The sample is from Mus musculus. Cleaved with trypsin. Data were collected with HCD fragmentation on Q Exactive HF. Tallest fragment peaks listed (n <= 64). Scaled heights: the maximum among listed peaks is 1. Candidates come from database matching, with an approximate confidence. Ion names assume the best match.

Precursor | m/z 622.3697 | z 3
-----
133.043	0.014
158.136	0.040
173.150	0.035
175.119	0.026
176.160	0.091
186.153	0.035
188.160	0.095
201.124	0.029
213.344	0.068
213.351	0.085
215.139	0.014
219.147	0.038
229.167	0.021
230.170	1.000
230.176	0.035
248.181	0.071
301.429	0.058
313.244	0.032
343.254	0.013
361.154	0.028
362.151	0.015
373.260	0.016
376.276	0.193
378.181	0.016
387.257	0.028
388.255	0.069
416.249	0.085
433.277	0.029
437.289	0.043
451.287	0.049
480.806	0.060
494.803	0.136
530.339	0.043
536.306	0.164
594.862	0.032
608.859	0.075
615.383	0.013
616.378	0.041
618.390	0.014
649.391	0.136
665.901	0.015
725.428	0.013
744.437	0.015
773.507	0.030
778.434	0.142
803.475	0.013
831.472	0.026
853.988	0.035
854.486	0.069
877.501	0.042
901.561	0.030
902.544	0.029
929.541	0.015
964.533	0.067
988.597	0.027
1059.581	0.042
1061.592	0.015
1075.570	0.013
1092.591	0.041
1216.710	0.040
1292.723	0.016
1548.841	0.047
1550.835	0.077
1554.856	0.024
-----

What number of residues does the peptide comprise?
9 residues.

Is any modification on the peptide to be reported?
Yes. Modification entry: a TMT 6/10/11-plex tag on the N-terminus, a TMT 6/10/11-plex tag on K2, carbamidomethylation on C8 and a TMT 6/10/11-plex tag on K9.

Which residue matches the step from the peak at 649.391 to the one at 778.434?
Subtraction gives 129.043, which matches the residue mass of glutamate (E) (129.043).

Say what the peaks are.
{"376.28": "y1", "536.31": "y2", "649.39": "y3", "778.43": "y4", "877.50": "y5", "964.53": "y6", "1092.59": "y7", "725.43": "y8++", "416.25": "b1", "773.51": "b2", "387.26": "b2++", "901.56": "b3", "451.29": "b3++", "988.60": "b4", "494.80": "b4++", "1216.71": "b6", "608.86": "b6++", "1075.57": "y7-NH3", "388.26": "a1", "133.04": "Imm-C(cam)", "230.17": "whole tag"}

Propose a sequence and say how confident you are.
[TMT6plex]-WK[TMT6plex]QSVELC[Carbamidomethyl]K[TMT6plex] (0.99)

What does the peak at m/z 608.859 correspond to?
m/z 608.859 is assigned as b6++, that is, the first 6 residues (WKQSVE), charge 2+.

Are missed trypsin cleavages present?
Missed after K2; count 1.

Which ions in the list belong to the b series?
b1, b2, b3, b4 and b6.